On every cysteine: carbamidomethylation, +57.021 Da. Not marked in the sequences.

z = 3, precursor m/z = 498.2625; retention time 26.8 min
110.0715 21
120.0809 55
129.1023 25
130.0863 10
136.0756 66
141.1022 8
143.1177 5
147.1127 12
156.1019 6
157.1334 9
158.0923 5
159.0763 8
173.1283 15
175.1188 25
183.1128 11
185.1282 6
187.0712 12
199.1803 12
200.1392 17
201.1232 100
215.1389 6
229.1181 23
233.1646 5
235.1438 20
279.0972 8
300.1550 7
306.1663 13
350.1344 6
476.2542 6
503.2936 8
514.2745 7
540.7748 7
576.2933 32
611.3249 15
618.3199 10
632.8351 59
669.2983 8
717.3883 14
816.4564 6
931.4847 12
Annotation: 136.0756 imm Y, 157.1334 LA-CO internal, 158.0923 y1-NH3, 159.0763 TG internal, 175.1188 y1, 185.1282 LA internal, 187.0712 EG internal, 201.1232 a2, 215.1389 LT internal, 229.1181 b2, 300.1550 EGL internal, 476.2542 y8++, 540.7748 y9++, 576.2933 y10++, 632.8351 y11++
Peptide: DILAEREGLTGYR 90%
PTMs: none; Molecular formula: C64H105N19O22; Calculated monoisotopic mass: 1491.7682 Da; Mass error: -1.7 ppm; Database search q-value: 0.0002; Source protein: Ribosomal RNA large subunit methyltransferase I (rlmI, B6EMK8); Protein positions: 91-103; Species: Aliivibrio salmonicida; Precursor neutral mass: 1491.766 Da

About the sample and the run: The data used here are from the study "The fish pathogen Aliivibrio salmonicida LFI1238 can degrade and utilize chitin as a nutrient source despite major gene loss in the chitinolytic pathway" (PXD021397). The biological source of the sample is Aliivibrio salmonicida LFI1238. Protease for the digest: trypsin. Fragment spectra were generated by HCD and measured on Q Exactive.